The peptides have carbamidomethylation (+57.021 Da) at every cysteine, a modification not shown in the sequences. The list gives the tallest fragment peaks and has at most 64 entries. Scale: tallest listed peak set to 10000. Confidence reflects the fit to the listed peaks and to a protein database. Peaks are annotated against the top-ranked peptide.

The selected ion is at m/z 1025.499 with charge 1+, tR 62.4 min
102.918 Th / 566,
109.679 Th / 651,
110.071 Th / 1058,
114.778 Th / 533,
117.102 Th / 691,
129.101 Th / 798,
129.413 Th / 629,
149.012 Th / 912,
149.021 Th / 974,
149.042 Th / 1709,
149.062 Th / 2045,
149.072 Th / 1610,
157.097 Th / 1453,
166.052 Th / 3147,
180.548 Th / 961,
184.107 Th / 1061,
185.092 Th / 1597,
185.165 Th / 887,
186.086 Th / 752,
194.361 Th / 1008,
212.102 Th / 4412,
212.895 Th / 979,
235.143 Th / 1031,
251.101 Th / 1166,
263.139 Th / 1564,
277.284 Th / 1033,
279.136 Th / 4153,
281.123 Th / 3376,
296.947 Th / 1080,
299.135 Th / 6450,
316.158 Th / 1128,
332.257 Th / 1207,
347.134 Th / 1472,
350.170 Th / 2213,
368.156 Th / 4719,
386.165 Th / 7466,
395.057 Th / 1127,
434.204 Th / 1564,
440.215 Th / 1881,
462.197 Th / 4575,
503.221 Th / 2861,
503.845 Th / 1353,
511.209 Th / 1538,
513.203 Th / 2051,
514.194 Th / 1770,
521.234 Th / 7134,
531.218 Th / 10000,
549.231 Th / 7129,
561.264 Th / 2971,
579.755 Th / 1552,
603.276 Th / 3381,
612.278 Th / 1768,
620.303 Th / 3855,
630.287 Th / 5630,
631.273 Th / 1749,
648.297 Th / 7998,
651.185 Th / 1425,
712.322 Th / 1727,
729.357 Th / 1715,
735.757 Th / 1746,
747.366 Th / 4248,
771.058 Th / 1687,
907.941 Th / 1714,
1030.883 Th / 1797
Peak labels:
ion	m/z
y1 +M(+15.99)	166.052
y2 +I	279.136
b2 +SP	185.092
b3 +N	299.135
b4 +S	386.165
b5 +Y	549.231
b6 +V	648.297
b7 +V	747.366
b4-H2O	368.156
b5-H2O	531.218
b6-H2O	630.287
b6-NH3	631.273
b7-H2O	729.357
a2	157.097
a5	521.234
a6	620.303
internal PN-CO	184.107
internal PN	212.102
internal YV-CO	235.143
internal SY	251.101
internal YV	263.139
internal SYV	350.170
internal PNSY	462.197
internal PNSYV	561.264
Hits:
- SPNSYVVIM(+15.99) | almost certain
Modified residues: oxidation on M9
Molecular formula: C45H72N10O15S
Calculated mass: 1024.4899 Da
Bond coverage: 7 of 8
Taxon: Homo sapiens
Neutral mass: 1024.492 Da
Order not shown by the fragments: S1-P2

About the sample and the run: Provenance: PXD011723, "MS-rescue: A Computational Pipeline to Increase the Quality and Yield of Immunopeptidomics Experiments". The sample was prepared from Homo sapiens. Experimental condition: strain: Jurkat; material: cells; health: T-cell acute lymphoblastic leukemia; treatment: lysis with sodium deoxycholate; dose: 0.25% (w/v); extract: HLA class I immunoprecipitation (W6/32); fraction: pooled even fractions. Digestion enzyme: none used. Data were collected on Orbitrap Fusion Lumos.